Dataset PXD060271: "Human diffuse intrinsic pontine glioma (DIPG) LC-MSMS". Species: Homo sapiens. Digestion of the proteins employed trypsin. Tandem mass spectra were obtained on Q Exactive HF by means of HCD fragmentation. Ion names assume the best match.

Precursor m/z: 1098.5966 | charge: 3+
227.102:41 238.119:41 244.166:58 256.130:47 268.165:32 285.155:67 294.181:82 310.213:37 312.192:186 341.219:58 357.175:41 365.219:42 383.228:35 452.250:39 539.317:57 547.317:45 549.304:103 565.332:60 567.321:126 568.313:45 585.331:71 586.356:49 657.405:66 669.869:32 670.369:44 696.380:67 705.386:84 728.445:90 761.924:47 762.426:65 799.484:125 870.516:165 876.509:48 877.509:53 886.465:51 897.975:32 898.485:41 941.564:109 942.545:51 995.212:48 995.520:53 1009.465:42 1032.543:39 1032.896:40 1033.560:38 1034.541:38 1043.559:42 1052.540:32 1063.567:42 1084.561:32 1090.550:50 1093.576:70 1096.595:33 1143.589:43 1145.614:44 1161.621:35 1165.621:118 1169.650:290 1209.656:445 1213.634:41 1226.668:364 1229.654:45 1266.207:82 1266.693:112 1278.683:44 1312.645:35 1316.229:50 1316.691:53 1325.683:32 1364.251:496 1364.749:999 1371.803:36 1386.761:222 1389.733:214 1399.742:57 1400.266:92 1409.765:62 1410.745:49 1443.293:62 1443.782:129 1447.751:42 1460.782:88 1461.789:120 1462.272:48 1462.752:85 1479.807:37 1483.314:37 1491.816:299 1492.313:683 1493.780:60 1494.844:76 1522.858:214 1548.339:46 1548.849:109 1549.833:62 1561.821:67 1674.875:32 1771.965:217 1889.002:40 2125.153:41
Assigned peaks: 586.36 y6 | 657.41 y7 | 728.45 y8 | 799.48 y9 | 870.52 y10 | 941.56 y11 | 1169.65 y13 | 585.33 y13^2 | 1226.67 y14 | 1389.73 y15 | 1460.78 y16 | 1561.82 y17 | 1674.88 y18 | 1771.97 y19 | 886.47 y19^2 | 1209.66 y25^2 | 1266.21 y26^2 | 1364.25 y28^2 | 1399.74 y29^2 | 1443.29 y30^2 | 1491.82 y31^2 | 1548.34 y32^2 | 312.19 b3 | 567.32 b6 | 876.51 b9 | 1409.77 b14 | 1522.86 b15 | 2125.15 b21 | 1483.31 y31-NH3^2 | 294.18 b3-H2O | 549.30 b6-H2O | 539.32 a6 | 238.12 int. PSA-H2O | 256.13 int. PSA | 268.17 int. APV | 285.16 int. AAAA | 310.21 int. PVL | 341.22 int. AAVV | 383.23 int. TAIP | 452.25 int. PSAPV | 565.33 int. PSAPVL | 877.51 b9 isotope | 1364.75 y28^2 isotope | 1461.79 y16 isotope | 1492.31 y31^2 isotope | 1548.85 y32^2 isotope
Putative peptide: TPLPSAPVLPELTAIPLTAYGPMAAAAAAAAVVR + a sodium ion in place of a proton (+21.982 Da) (site open)
How sure: very likely, 90%
From protein: RNA-binding protein Musashi homolog 1 (MSI1, O43347)
Position in protein: 251-284
Organism: Homo sapiens